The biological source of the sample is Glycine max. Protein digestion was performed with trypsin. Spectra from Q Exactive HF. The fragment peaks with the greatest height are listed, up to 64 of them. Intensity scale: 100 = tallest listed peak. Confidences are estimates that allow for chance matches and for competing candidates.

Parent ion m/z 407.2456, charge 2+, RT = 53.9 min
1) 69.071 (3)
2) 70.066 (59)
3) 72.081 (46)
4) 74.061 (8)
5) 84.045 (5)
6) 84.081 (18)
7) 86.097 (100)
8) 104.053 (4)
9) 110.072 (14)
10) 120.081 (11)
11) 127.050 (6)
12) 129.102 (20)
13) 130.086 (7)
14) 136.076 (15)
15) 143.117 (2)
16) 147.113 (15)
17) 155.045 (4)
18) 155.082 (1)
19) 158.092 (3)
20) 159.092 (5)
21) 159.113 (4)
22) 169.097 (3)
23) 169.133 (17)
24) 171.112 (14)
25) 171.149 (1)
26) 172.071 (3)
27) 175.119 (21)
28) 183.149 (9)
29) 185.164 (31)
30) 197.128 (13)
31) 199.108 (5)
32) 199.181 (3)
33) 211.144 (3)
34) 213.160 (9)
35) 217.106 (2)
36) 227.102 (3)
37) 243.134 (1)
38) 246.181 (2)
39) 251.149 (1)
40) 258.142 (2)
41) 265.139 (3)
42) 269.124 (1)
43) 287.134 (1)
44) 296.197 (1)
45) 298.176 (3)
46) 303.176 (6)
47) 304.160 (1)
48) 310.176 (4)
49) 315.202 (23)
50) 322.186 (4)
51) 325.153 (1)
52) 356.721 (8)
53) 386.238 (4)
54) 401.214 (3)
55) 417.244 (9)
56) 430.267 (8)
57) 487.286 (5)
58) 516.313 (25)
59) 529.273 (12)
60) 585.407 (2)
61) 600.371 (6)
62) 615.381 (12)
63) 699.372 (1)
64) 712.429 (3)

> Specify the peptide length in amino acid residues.
Number of residues: 7.

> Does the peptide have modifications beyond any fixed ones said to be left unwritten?
No, nothing to report.

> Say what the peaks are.
y1 175.119; y2 304.160; y3 417.244; y4 516.313; y5 615.381; y6 712.429; y6²⁺ 356.721; b2 199.108; b3 298.176; y1-NH3 158.092; y2-NH3 287.134; a1 74.061; a2 171.112; internal PV-CO 169.133; internal PV 197.128; internal LE 243.134; internal PVV 296.197; immonium P 70.066; immonium V 72.081; immonium E-H2O 84.045; immonium L/I 86.097

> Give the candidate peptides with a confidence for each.
TPVVLER - 99%
Looks chimeric with: VIITAPAK (2+, m/z 406.77): y1 147.113; b2 213.160; y3 315.202; y4 386.238; y5 487.286; y6 600.371